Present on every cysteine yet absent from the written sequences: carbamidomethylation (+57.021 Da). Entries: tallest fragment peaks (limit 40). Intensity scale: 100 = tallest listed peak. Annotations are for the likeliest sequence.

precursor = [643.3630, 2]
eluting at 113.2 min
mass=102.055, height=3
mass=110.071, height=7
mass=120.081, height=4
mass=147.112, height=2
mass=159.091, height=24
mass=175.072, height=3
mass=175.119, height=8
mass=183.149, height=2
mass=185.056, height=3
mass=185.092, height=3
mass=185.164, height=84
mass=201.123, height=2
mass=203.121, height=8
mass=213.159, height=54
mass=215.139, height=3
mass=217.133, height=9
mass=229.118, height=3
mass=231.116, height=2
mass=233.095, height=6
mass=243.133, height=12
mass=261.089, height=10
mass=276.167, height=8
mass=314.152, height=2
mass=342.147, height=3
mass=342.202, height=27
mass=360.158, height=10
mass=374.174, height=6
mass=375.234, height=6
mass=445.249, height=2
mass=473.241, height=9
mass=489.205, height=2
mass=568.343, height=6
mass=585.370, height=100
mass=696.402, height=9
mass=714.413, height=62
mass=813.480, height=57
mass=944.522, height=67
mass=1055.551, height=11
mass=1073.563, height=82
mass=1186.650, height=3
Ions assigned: 175.12 [y1 +R] | 276.17 [y2 +T] | 375.23 [y3 +V] | 585.37 [y5 +PL] | 714.41 [y6 +E] | 813.48 [y7 +V] | 944.52 [y8 +M] | 1073.56 [y9 +E] | 1186.65 [y10 +L] | 213.16 [b2 +VL] | 342.20 [b3 +E] | 473.24 [b4 +M] | 568.34 [y5-NH3] | 696.40 [y6-H2O] | 1055.55 [y9-H2O] | 185.16 [a2] | 445.25 [a4] | 201.12 [internal VT] | 203.12 [internal MV-CO] | 215.14 [internal LE-CO] | 229.12 [internal VE] | 231.12 [internal MV] | 233.10 [internal EM-CO] | 243.13 [internal LE] | 261.09 [internal EM] | 342.15 [internal EMV-H2O] | 360.16 [internal EMV] | 374.17 [internal LEM] | 102.06 [imm E]
Putative peptide: VLEMVEPLVTR
Confidence: very high
Also possible: none close
Chemical formula: C57H100N14O17S | Error: +0.2 ppm | Intensity explained: 92% | Bonds covered: 9 of 10 | Precursor neutral mass: 1284.711 Da | Stretches of unproven order: P7-L8

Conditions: The protein sample was treated with trypsin for digestion. The mass spectrometer was Q Exactive Plus.